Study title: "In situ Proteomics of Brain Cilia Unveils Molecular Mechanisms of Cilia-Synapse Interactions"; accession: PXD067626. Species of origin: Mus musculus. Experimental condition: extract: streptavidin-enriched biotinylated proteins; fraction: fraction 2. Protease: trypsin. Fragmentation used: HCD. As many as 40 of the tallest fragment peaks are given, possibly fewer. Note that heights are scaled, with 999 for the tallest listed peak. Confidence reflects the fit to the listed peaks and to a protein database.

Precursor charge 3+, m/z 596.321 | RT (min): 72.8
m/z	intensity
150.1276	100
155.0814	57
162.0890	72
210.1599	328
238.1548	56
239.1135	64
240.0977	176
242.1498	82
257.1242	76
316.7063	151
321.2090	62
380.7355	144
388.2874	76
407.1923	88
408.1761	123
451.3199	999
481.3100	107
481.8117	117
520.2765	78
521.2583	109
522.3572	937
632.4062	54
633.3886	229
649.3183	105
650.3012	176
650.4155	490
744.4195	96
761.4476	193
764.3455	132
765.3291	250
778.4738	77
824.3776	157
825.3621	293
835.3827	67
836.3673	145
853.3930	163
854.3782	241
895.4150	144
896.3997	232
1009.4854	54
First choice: (tmtpro)-DM(ox)EEALQQAK(tmtpro)
ID confidence: 99%
Formula: C63[13C]14H129N15[15N]4O26S
Backbone bonds with an ion: 6 of 9
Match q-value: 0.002
Protein match: Keratin, type II cytoskeletal 1b (Krt77, Q6IFZ6)
Position in protein: 433-442
Precursor neutral mass: 1785.941 Da
Residues the ladder does not order: D1-E4
Peaks accounted for:
242.1498,int(LQ)
257.1242,int(QQ)
451.3199,y1
522.3572,y2
632.4062,y3-H2O
633.3886,y3-NH3
650.4155,y3
761.4476,y4-NH3
778.4738,y4
825.3621,b4
896.3997,b5
1009.4854,b6